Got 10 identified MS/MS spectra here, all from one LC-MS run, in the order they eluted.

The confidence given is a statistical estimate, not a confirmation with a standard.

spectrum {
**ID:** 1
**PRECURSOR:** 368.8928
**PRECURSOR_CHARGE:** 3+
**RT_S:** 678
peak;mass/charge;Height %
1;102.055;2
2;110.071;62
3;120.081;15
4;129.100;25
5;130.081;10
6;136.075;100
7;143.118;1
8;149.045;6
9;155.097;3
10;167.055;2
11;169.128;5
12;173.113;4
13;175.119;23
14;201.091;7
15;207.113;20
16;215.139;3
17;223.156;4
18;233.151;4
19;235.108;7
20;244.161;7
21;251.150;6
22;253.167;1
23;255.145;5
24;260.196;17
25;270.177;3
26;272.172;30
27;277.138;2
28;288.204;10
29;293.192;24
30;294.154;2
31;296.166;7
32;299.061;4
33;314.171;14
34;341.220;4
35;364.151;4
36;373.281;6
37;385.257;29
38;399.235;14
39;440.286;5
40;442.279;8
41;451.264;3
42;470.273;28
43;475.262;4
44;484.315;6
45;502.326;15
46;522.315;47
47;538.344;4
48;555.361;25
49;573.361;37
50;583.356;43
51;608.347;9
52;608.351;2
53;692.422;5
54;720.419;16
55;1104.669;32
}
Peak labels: y_1 at 175.119, y_2 at 272.172, y_3 at 385.257, y_4 at 522.315, b_3 at 399.235, b_4 at 470.273, b_5 at 583.356, b_6 at 720.419, y_2-NH3 at 255.145, b_2-NH3 at 253.167, a_4 at 442.279, a_5 at 555.361, a_6 at 692.422, p at 1104.669, IEA internal at 314.171, imm E at 102.055, imm H at 110.071
Peptide candidates:
1. RIEALHLPR - 99%
Calculated mass: 1103.6564 Da
Cleavages seen: 6 of 8

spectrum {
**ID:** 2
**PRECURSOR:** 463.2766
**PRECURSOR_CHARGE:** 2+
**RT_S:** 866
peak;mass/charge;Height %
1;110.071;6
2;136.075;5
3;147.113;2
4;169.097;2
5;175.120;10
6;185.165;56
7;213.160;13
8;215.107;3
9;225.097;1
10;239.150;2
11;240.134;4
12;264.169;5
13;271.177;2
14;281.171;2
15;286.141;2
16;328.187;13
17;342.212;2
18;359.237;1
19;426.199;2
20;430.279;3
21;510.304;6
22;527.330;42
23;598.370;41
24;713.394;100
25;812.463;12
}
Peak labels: y_1 at 175.120, y_3 at 359.237, y_4 at 430.279, y_5 at 527.330, y_5^2 at 264.169, y_6 at 598.370, y_7 at 713.394, y_8 at 812.463, b_2 at 213.160, b_3 at 328.187, y_2-NH3 at 271.177, y_3-NH3 at 342.212, y_5-NH3 at 510.304, a_2 at 185.165, AP internal at 169.097, APA internal at 240.134, VDA internal at 286.141
Peptide candidates:
1. LVDAPAAIR - 99%
Calculated mass: 924.5393 Da
Cleavages seen: 7 of 8

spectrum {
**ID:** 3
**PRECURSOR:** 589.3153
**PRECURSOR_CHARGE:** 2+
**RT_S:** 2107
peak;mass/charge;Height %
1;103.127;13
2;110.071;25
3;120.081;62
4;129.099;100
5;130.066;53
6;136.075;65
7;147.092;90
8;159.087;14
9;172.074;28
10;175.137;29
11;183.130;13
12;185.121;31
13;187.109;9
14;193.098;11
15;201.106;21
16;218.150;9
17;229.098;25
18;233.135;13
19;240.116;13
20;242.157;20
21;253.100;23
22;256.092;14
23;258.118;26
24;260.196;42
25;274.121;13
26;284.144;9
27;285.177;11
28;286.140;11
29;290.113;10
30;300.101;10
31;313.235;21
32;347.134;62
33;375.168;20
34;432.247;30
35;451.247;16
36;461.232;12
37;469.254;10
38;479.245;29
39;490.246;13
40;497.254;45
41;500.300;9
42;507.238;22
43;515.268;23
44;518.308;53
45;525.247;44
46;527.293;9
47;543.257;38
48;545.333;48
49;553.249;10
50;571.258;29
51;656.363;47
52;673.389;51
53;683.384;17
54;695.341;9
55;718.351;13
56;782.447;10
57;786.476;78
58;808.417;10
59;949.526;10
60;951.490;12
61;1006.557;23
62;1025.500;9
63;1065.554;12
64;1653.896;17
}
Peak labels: y_2 at 260.196, y_4 at 432.247, y_5 at 545.333, y_6 at 673.389, y_7 at 786.476, y_8 at 949.526, y_9 at 1006.557, b_2 at 172.074, b_3 at 229.098, y_6-NH3 at 656.363, LGD internal at 286.140, imm Y at 136.075
Peptide candidates:
1. GNGYIQLGDLK - 99%
Calculated mass: 1176.6139 Da
Cleavages seen: 7 of 10

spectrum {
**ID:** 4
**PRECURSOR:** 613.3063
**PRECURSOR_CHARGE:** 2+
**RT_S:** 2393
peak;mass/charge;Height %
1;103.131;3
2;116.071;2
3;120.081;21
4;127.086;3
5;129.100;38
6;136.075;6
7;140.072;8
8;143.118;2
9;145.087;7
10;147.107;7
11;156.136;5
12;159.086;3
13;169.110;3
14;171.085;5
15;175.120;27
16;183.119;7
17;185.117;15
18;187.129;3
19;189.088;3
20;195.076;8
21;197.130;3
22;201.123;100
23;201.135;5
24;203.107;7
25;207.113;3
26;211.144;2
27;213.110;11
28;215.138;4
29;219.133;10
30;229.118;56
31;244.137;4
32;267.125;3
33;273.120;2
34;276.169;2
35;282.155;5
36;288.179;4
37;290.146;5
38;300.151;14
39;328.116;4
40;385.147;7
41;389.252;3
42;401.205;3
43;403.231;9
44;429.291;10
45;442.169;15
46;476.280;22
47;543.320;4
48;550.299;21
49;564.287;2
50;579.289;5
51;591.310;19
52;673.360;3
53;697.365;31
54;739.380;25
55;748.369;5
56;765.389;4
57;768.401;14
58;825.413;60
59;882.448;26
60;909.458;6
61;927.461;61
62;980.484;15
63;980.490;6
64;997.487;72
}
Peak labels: y_1 at 175.120, y_3 at 389.252, y_4 at 476.280, y_5 at 591.310, y_7 at 825.413, y_9 at 997.487, b_2 at 229.118, b_3 at 300.151, b_4 at 401.205, y_9-NH3 at 980.484, a_2 at 201.123, TS internal at 189.088, TI-H2O internal at 197.130, TI internal at 215.138, imm F at 120.081
Peptide candidates:
1. DLATSFDSTIR - 99%
Calculated mass: 1224.5986 Da
Cleavages seen: 7 of 10

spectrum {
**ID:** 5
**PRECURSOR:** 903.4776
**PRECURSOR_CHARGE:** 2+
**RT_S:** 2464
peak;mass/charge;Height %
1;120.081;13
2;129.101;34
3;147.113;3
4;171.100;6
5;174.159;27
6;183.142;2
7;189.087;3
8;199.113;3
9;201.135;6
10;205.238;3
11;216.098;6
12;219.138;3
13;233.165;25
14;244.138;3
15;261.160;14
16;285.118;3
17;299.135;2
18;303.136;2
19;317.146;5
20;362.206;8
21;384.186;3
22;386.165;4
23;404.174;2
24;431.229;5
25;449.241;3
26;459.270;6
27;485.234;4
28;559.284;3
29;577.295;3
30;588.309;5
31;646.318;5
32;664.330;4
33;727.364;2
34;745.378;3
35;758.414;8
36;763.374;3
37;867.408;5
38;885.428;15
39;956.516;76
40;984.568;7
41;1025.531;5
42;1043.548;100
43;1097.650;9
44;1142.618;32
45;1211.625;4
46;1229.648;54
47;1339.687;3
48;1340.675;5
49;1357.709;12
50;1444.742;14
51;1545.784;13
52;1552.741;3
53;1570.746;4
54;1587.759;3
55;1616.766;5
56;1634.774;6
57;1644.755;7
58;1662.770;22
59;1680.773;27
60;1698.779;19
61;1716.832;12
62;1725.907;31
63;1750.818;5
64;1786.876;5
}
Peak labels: y_4 at 459.270, y_5 at 588.309, y_7 at 758.414, y_9 at 956.516, y_10 at 1043.548, y_11 at 1142.618, y_12 at 1229.648, y_13 at 1357.709, y_14 at 1444.742, y_15 at 1545.784, b_2 at 261.160, b_3 at 362.206, b_4 at 449.241, b_5 at 577.295, b_6 at 664.330, y_10-H2O at 1025.531, y_12-H2O at 1211.625, y_13-H2O at 1339.687, y_13-NH3 at 1340.675, b_4-H2O at 431.229, b_5-H2O at 559.284, b_6-H2O at 646.318, a_2 at 233.165, TS internal at 189.087, SQ internal at 216.098, TSQ-H2O internal at 299.135, TSQ internal at 317.146, imm F at 120.081
Peptide candidates:
1. FITSQSVSPTGLENIGR - 99%
Calculated mass: 1804.9319 Da
Cleavages seen: 10 of 16

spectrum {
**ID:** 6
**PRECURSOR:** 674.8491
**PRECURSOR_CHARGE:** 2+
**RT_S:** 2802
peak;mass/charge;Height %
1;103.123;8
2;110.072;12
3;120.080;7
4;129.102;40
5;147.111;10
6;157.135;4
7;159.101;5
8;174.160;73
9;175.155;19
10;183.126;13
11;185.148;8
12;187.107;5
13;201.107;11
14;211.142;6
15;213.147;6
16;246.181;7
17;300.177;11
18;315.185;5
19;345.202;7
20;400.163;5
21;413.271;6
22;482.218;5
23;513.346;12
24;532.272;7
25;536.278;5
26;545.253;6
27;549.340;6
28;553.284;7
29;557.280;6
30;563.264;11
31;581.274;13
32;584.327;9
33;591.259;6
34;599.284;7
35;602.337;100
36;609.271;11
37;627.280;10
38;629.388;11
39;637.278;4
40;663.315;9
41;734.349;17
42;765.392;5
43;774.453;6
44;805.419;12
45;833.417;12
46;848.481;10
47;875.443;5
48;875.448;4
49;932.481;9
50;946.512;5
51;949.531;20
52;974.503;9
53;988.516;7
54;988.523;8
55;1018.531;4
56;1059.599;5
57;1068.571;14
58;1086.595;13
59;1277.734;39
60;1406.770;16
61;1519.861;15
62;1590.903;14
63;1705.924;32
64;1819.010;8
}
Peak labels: y_1 at 147.111, y_2 at 246.181, y_5 at 549.340, y_8 at 848.481, y_9 at 949.531, y_10 at 1086.595, b_3 at 400.163, y_1-H2O at 129.102, y_10-H2O at 1068.571, imm H at 110.072, imm F at 120.080
Peptide candidates:
1. DFHTAIDFGVVK - 90%
Calculated mass: 1347.6823 Da
Cleavages seen: 6 of 11

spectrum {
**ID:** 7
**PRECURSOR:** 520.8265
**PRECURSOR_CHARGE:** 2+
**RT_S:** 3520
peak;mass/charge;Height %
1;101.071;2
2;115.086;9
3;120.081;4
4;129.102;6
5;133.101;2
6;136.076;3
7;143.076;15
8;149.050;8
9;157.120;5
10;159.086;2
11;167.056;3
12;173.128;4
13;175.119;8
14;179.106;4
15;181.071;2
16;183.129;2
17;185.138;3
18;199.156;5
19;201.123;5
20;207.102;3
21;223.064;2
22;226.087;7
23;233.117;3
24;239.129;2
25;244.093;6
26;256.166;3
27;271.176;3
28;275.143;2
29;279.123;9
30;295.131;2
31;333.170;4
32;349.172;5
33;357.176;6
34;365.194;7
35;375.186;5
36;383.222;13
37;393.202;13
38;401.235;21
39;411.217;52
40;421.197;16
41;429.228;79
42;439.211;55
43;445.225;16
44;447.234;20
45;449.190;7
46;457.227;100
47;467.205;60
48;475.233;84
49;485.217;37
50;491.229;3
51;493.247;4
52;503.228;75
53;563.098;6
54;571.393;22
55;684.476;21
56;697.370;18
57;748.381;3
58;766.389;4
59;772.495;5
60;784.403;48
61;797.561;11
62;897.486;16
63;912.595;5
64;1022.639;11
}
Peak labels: y_1 at 175.119, y_5 at 571.393, y_6 at 684.476, y_7 at 797.561, y_8 at 912.595, b_2 at 244.093, b_3 at 357.176, y_2-NH3 at 271.176, a_1 at 101.071
Peptide candidates:
1. QDILIGLLR - 90%
Calculated mass: 1039.6390 Da
Cleavages seen: 5 of 8

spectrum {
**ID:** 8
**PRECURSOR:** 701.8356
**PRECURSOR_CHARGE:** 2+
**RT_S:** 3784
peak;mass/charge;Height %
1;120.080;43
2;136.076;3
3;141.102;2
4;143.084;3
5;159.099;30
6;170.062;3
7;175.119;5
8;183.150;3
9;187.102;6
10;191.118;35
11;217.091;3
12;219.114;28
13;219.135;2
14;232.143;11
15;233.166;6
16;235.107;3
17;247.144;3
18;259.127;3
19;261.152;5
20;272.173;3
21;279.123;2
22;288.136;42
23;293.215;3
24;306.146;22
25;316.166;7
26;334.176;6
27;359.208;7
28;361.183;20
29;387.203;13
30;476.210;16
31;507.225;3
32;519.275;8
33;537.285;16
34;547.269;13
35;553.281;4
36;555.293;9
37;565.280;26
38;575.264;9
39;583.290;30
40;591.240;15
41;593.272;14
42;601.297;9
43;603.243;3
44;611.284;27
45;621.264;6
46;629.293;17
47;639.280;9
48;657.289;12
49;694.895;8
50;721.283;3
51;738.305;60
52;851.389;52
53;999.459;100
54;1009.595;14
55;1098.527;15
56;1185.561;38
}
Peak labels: y_1 at 175.119, y_2 at 232.143, y_3 at 361.183, y_4 at 476.210, y_5 at 591.240, y_6 at 738.305, y_7 at 851.389, b_2 at 219.114, b_3 at 306.146, y_6-NH3 at 721.283, b_3-H2O at 288.136, b_4-H2O at 387.203, a_2 at 191.118, FS internal at 235.107, VF internal at 247.144, FSV-H2O internal at 316.166, FSV internal at 334.176, imm F at 120.080
Peptide candidates:
1. AFSVFIFDDEGR - 99%
Calculated mass: 1401.6565 Da
Cleavages seen: 9 of 11

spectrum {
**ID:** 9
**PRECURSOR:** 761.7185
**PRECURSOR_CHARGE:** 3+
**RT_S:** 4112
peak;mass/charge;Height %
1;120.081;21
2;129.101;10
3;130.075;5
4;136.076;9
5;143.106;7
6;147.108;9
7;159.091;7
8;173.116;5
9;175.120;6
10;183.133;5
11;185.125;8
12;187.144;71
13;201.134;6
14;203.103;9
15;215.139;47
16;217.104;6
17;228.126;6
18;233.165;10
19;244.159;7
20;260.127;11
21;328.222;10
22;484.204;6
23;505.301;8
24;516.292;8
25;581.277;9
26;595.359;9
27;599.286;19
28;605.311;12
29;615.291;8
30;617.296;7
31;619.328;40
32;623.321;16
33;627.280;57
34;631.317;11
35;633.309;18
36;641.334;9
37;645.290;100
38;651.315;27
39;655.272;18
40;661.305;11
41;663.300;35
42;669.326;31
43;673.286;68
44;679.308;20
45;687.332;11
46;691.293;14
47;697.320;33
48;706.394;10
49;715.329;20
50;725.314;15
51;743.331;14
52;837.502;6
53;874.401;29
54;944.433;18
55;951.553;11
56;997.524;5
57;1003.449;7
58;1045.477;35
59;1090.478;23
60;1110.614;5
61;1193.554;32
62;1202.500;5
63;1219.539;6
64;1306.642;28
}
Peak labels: y_1 at 175.120, y_4 at 516.292, y_5 at 631.317, y_7 at 874.401, y_8 at 1003.449, y_9 at 1090.478, y_10 at 1219.539, b_8 at 837.502, b_9 at 951.553, y_6-NH3 at 743.331, y_10-NH3 at 1202.500
Peptide candidates:
1. APIIESILNLESENEDNNIR - 90%
Calculated mass: 2282.1390 Da
Cleavages seen: 9 of 19

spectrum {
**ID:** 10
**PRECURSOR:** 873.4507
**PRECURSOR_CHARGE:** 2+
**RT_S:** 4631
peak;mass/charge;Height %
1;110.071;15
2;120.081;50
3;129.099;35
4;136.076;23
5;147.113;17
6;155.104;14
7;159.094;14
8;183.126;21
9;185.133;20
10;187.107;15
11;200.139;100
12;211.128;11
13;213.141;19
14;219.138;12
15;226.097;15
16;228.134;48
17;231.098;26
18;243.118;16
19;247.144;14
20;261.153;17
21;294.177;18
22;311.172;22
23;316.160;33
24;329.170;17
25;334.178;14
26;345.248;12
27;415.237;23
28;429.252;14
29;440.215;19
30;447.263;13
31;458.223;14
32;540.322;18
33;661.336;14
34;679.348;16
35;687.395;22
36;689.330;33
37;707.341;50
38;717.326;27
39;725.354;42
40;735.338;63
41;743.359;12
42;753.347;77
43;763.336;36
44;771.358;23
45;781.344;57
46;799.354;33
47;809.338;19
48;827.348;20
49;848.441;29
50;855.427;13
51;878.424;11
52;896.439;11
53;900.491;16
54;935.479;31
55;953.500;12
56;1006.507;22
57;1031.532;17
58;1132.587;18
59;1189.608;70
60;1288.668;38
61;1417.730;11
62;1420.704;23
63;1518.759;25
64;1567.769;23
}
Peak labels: y_1 at 147.113, y_2 at 294.177, y_4 at 540.322, y_5 at 687.395, y_7 at 900.491, y_8 at 1031.532, y_9 at 1132.587, y_10 at 1189.608, y_11 at 1288.668, y_12 at 1417.730, y_13 at 1518.759, b_2 at 228.134, b_4 at 458.223, b_3-H2O at 311.172, b_4-H2O at 440.215, a_2 at 200.139, imm F at 120.081
Peptide candidates:
1. NITEVGTMNVFFVFK - 99%
Calculated mass: 1744.8858 Da
Cleavages seen: 11 of 14

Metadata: Digestion of the proteins employed trypsin.